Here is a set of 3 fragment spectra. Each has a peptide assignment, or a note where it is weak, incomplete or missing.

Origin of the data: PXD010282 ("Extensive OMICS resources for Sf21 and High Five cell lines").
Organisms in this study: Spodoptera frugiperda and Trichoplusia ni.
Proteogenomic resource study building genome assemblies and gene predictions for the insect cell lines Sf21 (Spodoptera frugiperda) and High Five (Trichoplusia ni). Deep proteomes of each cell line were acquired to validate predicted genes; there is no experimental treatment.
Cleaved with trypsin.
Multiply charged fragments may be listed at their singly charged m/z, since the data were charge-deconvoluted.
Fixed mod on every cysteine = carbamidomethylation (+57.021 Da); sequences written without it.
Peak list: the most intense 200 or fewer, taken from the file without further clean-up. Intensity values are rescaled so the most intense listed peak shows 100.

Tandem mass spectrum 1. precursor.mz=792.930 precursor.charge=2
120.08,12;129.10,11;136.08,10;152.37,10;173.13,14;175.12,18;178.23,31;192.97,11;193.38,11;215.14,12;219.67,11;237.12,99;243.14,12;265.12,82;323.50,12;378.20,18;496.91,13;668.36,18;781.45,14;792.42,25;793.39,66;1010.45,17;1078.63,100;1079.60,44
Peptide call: no confident match
Observed mass: 1583.845 Da

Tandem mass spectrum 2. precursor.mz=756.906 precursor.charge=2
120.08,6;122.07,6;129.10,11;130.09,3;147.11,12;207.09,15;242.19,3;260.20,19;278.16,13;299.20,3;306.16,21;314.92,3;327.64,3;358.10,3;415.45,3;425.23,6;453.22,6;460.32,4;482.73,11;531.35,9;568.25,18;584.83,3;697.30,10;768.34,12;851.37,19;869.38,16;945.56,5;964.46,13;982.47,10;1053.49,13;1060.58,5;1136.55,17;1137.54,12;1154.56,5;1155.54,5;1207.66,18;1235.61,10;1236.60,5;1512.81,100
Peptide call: DPDIHEKFAVTLK 90%
Theoretical neutral mass: 1511.7984 Da
Observed mass: 1511.797 Da
Annotation:
y1 147.11
y2 260.20
y4 460.32
y5 531.35
b8 982.47
y1-H2O 129.10
y1-NH3 130.09
y2-H2O 242.19
b8-H2O 964.46
b8-H2O++ 482.73
b11-H2O 1235.61
precursor 1512.81
imm(F) 120.08

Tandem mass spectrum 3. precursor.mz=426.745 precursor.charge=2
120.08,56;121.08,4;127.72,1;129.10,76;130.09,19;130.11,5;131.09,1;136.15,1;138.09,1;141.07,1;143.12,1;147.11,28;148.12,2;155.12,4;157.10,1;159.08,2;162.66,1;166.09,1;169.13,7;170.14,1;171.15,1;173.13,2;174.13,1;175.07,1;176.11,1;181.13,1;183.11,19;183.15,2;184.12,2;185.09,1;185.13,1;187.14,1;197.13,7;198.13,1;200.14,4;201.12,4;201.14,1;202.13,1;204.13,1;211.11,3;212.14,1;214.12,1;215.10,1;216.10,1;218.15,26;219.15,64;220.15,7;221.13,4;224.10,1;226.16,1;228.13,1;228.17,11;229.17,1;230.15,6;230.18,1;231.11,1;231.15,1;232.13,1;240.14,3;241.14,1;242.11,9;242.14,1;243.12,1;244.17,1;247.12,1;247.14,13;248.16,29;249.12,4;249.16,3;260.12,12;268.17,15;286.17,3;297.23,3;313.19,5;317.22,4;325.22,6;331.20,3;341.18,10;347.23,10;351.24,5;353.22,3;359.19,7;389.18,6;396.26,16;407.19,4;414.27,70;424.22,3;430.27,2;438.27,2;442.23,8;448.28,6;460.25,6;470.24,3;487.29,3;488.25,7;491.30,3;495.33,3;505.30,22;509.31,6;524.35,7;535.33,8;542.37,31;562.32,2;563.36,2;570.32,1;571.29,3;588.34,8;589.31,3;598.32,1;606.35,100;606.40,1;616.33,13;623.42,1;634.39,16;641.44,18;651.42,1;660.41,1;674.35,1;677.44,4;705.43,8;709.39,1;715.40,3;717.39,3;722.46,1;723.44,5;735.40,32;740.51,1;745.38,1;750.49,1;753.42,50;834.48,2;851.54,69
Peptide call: VFTGTVTK 99%
Theoretical neutral mass: 851.4753 Da
Observed mass: 851.475 Da
Annotation:
y1 147.11
y2 248.16
y3 347.23
y4 448.28
y5 505.30
y6 606.35
y7 753.42
b2 247.14
y1-H2O 129.10
y1-NH3 130.09
y2-H2O 230.15
y4-H2O 430.27
y5-H2O 487.29
y6-H2O 588.34
y7-H2O 735.40
b5-H2O 488.25
a2 219.15
internal TG-H2O 141.07
internal TG 159.08
internal TV-CO 173.13
internal TV-H2O 183.11
internal TV 201.12
internal FT-CO 221.13
internal FT-H2O 231.11
internal TGT-H2O 242.11
internal FT 249.12
internal TGT 260.12
internal TGTV 359.19
internal FTGT 407.19
imm(F) 120.08
imm(F) isotope 121.08
y1-H2O isotope 130.11
y1-NH3 isotope 131.09
y1 isotope 148.12
internal TV-H2O isotope 184.12
internal TV isotope 202.13
a2 isotope 220.15
y2-H2O isotope 231.15
internal TGT-H2O isotope 243.12
y2 isotope 249.16